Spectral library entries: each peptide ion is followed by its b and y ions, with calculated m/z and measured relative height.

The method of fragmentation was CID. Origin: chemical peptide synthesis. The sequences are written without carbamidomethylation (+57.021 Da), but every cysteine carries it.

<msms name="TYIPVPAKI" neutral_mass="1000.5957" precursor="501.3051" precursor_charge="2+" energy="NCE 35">
<mz>260.20 265.12 312.71 331.23 369.25 378.20 428.29 435.76 450.78 475.26 527.36 574.32 624.41 671.38 737.49 742.41 870.51 900.56</mz>
<rel_int>1 47 2 1 7 44 10 6 1 1 1 5 100 1 24 4 2 1</rel_int>
<assignment>"y2" "b2" "y6(2+)" "y3" "y7(2+)" "b3" "y4" "b8(2+)" "y8(2+)" "b4" "y5" "b5" "y6" "b6" "y7" "b7" "b8" "y8"</assignment>
</msms>

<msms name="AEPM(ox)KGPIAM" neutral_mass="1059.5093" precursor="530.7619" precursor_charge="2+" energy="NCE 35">
<mz>150.06 201.09 221.10 287.14 298.14 334.18 364.18 382.20 420.72 430.72 431.23 445.18 456.24 488.25 495.24 573.27 616.35 630.29 727.34 763.38 840.43 860.44 911.47</mz>
<rel_int>1 2 3 1 1 1 1 1 1 100 100 1 4 1 1 1 1 1 1 1 7 6 1</rel_int>
<assignment>"y1" "b2" "y2" "b5(2+)" "b3" "y3" "b7(2+)" "y7(2+)" "b8(2+)" "y8(2+)" "y4" "b4" "b9(2+)" "y5" "y9(2+)" "b5" "y6" "b6" "b7" "y7" "b8" "y8" "b9"</assignment>
</msms>

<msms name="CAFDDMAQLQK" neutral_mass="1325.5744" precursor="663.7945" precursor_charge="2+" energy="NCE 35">
<mz>232.08 275.17 294.18 379.14 388.26 417.21 494.17 516.31 548.26 583.78 587.35 609.20 718.39 740.24 811.27 833.42 939.33 948.45 1052.42 1095.51 1166.55 1180.48</mz>
<rel_int>21 8 1 42 26 1 19 32 7 2 39 18 30 12 16 40 20 79 16 100 3 21</rel_int>
<assignment>"b2" "y2" "y5(2+)" "b3" "y3" "y7(2+)" "b4" "y4" "y9(2+)" "y10(2+)" "y5" "b5" "y6" "b6" "b7" "y7" "b8" "y8" "b9" "y9" "y10" "b10"</assignment>
</msms>

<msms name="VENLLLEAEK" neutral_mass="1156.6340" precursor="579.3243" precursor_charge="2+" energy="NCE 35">
<mz>229.12 276.16 295.16 343.16 347.19 408.25 456.25 465.27 476.24 529.79 569.33 589.32 682.41 702.40 811.46 815.49 882.49 929.53 1011.54 1058.57</mz>
<rel_int>23 3 1 18 14 1 28 4 42 3 26 66 21 79 8 21 3 100 9 6</rel_int>
<assignment>"b2" "y2" "y5(2+)" "b3" "y3" "y7(2+)" "b4" "y8(2+)" "y4" "y9(2+)" "b5" "y5" "b6" "y6" "b7" "y7" "b8" "y8" "b9" "y9"</assignment>
</msms>

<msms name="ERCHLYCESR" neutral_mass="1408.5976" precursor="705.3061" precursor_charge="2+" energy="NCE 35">
<mz>262.15 286.15 348.67 357.65 391.19 414.19 446.18 482.72 510.21 551.22 562.73 574.73 583.24 618.25 640.78 696.32 714.29 827.37 859.39 964.43 1019.42 1124.46 1148.46 1235.49</mz>
<rel_int>11 3 1 1 1 1 1 1 1 3 2 1 1 3 51 100 5 5 5 5 2 8 17 2</rel_int>
<assignment>"y2" "b2" "b5(2+)" "y5(2+)" "y3" "y6(2+)" "b3" "y7(2+)" "b7(2+)" "y4" "y8(2+)" "b8(2+)" "b4" "b9(2+)" "y9(2+)" "b5" "y5" "y6" "b6" "y7" "b7" "y8" "b8" "b9"</assignment>
</msms>

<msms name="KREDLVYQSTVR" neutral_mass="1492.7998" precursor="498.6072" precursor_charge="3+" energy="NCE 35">
<mz>175.12 231.64 265.14 274.19 285.20 295.67 321.68 371.22 375.24 377.20 414.25 426.73 452.75 462.27 483.27 516.78 529.27 560.29 590.33 605.31 610.82 642.36 660.35 683.36 741.43 753.39 852.46 904.49 965.54 1032.55</mz>
<rel_int>4 1 7 4 1 3 6 58 14 27 2 5 28 100 3 27 13 7 74 1 4 13 4 3 49 68 5 7 2 1</rel_int>
<assignment>"y1" "y4(2+)" "b4(2+)" "y2" "b2" "y5(2+)" "b5(2+)" "b6(2+)" "y3" "y6(2+)" "b3" "y7(2+)" "b7(2+)" "y4" "y8(2+)" "b8(2+)" "b4" "b9(2+)" "y5" "y10(2+)" "b10(2+)" "b5" "b11(2+)" "y11(2+)" "b6" "y6" "y7" "b7" "y8" "b8"</assignment>
</msms>

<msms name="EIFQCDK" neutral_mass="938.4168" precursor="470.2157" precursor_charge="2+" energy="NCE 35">
<mz>147.11 243.13 262.14 349.15 390.20 405.69 422.17 518.26 550.23 678.29 697.30 793.32 810.38</mz>
<rel_int>3 8 10 100 2 1 77 1 60 1 44 1 1</rel_int>
<assignment>"y1" "b2" "y2" "y5(2+)" "b3" "y6(2+)" "y3" "b4" "y4" "b5" "y5" "b6" "y6"</assignment>
</msms>

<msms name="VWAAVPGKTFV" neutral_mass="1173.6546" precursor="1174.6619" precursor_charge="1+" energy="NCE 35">
<mz>357.19 366.20 428.23 494.30 527.30 551.32 624.35 648.37 681.37 747.44 809.47 818.48 889.51 910.51 1057.58 1075.59</mz>
<rel_int>1 1 3 2 6 1 1 100 1 7 1 4 4 14 14 2</rel_int>
<assignment>"b3" "y3" "b4" "y4" "b5" "y5" "b6" "y6" "b7" "y7" "b8" "y8" "y9" "b9" "b10" "y10"</assignment>
</msms>

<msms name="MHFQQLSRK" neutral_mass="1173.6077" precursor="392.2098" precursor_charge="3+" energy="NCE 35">
<mz>147.11 152.11 252.17 269.11 272.62 303.21 316.20 336.65 390.25 416.18 436.71 453.76 503.33 514.76 522.29 544.23 631.39 672.29 759.45 785.38 906.52</mz>
<rel_int>2 1 8 30 2 1 2 5 1 2 4 100 12 7 52 4 4 6 1 1 1</rel_int>
<assignment>"y1" "y2(2+)" "y4(2+)" "b2" "b4(2+)" "y2" "y5(2+)" "b5(2+)" "y3" "b3" "b7(2+)" "y7(2+)" "y4" "b8(2+)" "y8(2+)" "b4" "y5" "b5" "y6" "b6" "y7"</assignment>
</msms>

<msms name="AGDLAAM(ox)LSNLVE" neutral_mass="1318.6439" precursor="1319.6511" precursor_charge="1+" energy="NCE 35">
<mz>428.21 474.26 499.25 561.29 646.29 674.37 759.37 821.41 846.40 892.44 960.45 963.48 1073.53 1076.57 1172.60 1191.59 1248.61</mz>
<rel_int>1 1 1 1 7 2 10 4 6 4 11 1 96 2 100 1 1</rel_int>
<assignment>"b5" "y4" "b6" "y5" "b7" "y6" "b8" "y7" "b9" "y8" "b10" "y9" "b11" "y10" "b12" "y11" "y12"</assignment>
</msms>

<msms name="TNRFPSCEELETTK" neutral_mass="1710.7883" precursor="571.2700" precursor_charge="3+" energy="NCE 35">
<mz>175.11 186.60 216.10 248.16 260.14 296.17 308.66 349.21 352.18 360.69 372.20 425.21 432.20 478.25 496.72 505.23 519.27 561.24 591.33 597.27 616.32 617.78 670.81 682.30 703.35 720.38 732.82 748.86 783.35 805.88 849.42 863.38 992.43 1009.45 1096.48 1121.47 1193.54 1234.55 1340.60</mz>
<rel_int>1 1 5 3 2 1 5 16 14 4 12 10 23 30 30 38 36 48 41 21 4 23 21 11 24 57 5 100 7 24 44 10 3 15 5 1 1 1 1</rel_int>
<assignment>"y3(2+)" "b3(2+)" "b2" "y2" "b4(2+)" "y5(2+)" "b5(2+)" "y3" "b6(2+)" "y6(2+)" "b3" "y7(2+)" "b7(2+)" "y4" "b8(2+)" "y8(2+)" "b4" "b9(2+)" "y5" "y10(2+)" "b5" "b10(2+)" "y11(2+)" "b11(2+)" "b6" "y6" "b12(2+)" "y12(2+)" "b13(2+)" "y13(2+)" "y7" "b7" "b8" "y8" "y9" "b9" "y10" "b10" "y11"</assignment>
</msms>

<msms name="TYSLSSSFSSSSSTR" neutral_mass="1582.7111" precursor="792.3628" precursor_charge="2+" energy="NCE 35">
<mz>265.12 276.17 352.15 356.17 363.20 429.70 450.23 465.23 473.22 537.26 552.27 560.25 616.79 624.29 639.30 660.31 711.33 726.33 741.84 858.40 873.40 945.43 960.43 1032.46 1047.46 1119.49 1134.49 1221.53 1232.58 1308.56 1319.61 1409.61 1482.67</mz>
<rel_int>12 4 9 1 15 2 28 5 3 38 10 5 3 56 5 32 100 7 3 70 9 63 9 79 5 86 5 4 18 2 39 1 1</rel_int>
<assignment>"b2" "y2" "b3" "y7(2+)" "y3" "y8(2+)" "y4" "b4" "y9(2+)" "y5" "b5" "y11(2+)" "y12(2+)" "y6" "b6" "y13(2+)" "y7" "b7" "y14(2+)" "y8" "b8" "y9" "b9" "y10" "b10" "y11" "b11" "b12" "y12" "b13" "y13" "b14" "y14"</assignment>
</msms>

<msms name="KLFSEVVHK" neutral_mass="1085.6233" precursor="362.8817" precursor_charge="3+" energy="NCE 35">
<mz>142.59 147.11 192.12 195.13 241.66 284.17 303.17 306.18 349.70 383.24 389.25 402.24 423.23 470.77 476.29 479.77 482.31 605.33 611.35 698.38 704.40 803.47 845.45</mz>
<rel_int>2 21 14 1 100 26 2 7 7 99 21 1 61 38 12 82 47 50 7 13 8 3 1</rel_int>
<assignment>"y2(2+)" "y1" "y3(2+)" "b3(2+)" "y4(2+)" "y2" "b5(2+)" "y5(2+)" "y6(2+)" "y3" "b3" "b7(2+)" "y7(2+)" "b8(2+)" "b4" "y8(2+)" "y4" "b5" "y5" "y6" "b6" "b7" "y7"</assignment>
</msms>